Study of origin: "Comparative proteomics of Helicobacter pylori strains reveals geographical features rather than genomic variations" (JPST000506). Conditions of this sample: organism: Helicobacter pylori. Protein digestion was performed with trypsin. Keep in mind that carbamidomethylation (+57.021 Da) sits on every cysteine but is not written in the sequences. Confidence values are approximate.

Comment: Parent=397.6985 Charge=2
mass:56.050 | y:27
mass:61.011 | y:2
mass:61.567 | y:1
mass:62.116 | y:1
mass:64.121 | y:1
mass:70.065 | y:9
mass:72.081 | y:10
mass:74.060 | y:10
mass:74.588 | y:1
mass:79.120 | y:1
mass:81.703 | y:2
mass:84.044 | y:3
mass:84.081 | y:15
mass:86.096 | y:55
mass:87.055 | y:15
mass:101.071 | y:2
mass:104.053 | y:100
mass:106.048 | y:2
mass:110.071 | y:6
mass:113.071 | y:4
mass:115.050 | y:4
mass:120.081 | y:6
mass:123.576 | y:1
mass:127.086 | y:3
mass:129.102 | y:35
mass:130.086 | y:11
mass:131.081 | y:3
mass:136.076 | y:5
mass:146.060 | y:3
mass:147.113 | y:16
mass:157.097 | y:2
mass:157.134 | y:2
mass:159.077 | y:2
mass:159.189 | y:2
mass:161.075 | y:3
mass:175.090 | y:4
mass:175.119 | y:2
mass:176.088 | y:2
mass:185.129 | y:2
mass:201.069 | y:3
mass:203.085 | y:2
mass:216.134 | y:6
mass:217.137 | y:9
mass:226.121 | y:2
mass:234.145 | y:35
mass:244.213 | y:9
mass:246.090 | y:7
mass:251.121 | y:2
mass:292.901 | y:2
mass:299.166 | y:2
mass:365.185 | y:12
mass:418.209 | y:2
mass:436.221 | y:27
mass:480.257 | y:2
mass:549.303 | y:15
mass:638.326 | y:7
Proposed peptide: GGMIAMSK
Certainty: secure, 99%
Mods: none | Share of listed intensity explained: 70% | Backbone bonds with an ion: 6 of 7 | Precursor neutral mass: 793.382 Da | Order not shown by the fragments: none
Marked peaks:
imm(K-NH3): 84.081
imm(L/I): 86.096
a2: 87.055
imm(M): 104.053
b2: 115.050
y1-H2O: 129.102
y1-NH3: 130.086
y1: 147.113
internal IA-CO: 157.134
internal AM-CO: 175.090
internal IA: 185.129
internal AM: 203.085
y2-H2O: 216.134
y2: 234.145
b3: 246.090
y3: 365.185
y4-H2O: 418.209
y4: 436.221
y5: 549.303